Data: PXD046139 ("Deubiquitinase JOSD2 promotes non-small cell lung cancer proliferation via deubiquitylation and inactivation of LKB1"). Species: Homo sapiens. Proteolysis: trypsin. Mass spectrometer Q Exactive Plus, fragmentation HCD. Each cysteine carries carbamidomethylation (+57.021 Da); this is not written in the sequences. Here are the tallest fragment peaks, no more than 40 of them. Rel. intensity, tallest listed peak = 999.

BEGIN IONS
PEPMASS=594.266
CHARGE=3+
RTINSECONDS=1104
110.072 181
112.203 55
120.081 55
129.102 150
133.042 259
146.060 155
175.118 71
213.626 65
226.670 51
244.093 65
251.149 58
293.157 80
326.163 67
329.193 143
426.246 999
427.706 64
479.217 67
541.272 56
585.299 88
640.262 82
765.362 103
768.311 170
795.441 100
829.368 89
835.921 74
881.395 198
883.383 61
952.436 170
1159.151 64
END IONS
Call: DCNHLGALACQDPPGR
Certainty: secure
Modifications: only the fixed ones
Elemental formula: C71H113N25O25S2
Share of listed intensity explained: 71%
Backbone bonds with an ion: 8 of 15
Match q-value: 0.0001
Protein match: Microtubule cross-linking factor 2 (MTCL2, O94964)
Protein's organism: Homo sapiens
Precursor neutral mass: 1779.776 Da
Order not fixed by the main ion series: D1-L5, G6-A7, C10-Q11, P14-G15
Fragment annotation: 175.118 (y1), 329.193 (y3), 426.246 (y4), 213.626 (y4++), 541.272 (y5), 829.368 (y7), 640.262 (b5), 768.311 (b7), 881.395 (b8), 952.436 (b9), 326.163 (y6-H2O++), 883.383 (y8-NH3), 244.093 (int(QD)), 251.149 (int(HL)), 110.072 (imm H), 133.042 (imm C(cam))